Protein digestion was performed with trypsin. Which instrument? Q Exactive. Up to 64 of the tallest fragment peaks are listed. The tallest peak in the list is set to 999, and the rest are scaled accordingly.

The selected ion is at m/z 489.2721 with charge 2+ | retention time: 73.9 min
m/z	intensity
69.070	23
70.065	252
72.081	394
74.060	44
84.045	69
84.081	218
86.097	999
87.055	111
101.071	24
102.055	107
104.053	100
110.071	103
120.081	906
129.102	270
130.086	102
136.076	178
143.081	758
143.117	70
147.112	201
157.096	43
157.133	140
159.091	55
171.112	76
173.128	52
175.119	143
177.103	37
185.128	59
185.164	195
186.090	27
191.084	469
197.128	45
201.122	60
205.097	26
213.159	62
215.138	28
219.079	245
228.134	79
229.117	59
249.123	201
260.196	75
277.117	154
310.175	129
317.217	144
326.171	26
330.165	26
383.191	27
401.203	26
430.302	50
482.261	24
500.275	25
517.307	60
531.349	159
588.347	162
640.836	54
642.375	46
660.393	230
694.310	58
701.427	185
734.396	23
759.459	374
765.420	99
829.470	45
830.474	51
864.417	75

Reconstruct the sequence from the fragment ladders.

The uncharged mass of the precursor at m/z 489.2721 (2+) is 976.530 Da.

Reading the y ions from the C-terminus, with water plus a proton (19.018) as the start:
y1 147.112: +128.094 = K
y2 260.196: +113.084 = L/I
y3 317.217: +57.021 = G
y4 430.302: +113.085 = L/I
y5 531.349: +101.047 = T
y6 660.393: +129.044 = E
y7 759.459: +99.066 = V
Intact peptide (MH+) less the final y ion: 218.08 = a gap, perhaps A + M(+15.99), or M + S

Together the steps give [gap 218.08]VETLGLK, with each open stretch written as its mass. Leu and Ile weigh the same, so both are written L.

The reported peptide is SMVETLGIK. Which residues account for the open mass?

Gap 218.08 -> SM (218.073)
Its calculated mass is 976.526 Da, and the precursor gives 976.530.

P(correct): 99%
Ion assignments: Imm-V = 72.081, Imm-T = 74.060, Imm-E-H2O = 84.045, Imm-K-NH3 = 84.081, Imm-L/I = 86.097, Imm-E = 102.055, Imm-M = 104.053, y1-H2O = 129.102, y1-NH3 = 130.086, y1 = 147.112, a2 = 191.084, b2 = 219.079, y2 = 260.196, y3 = 317.217, int. VET = 330.165, int. ETLG = 401.203, y4 = 430.302, y5 = 531.349, y6-H2O = 642.375, y6 = 660.393, y7 = 759.459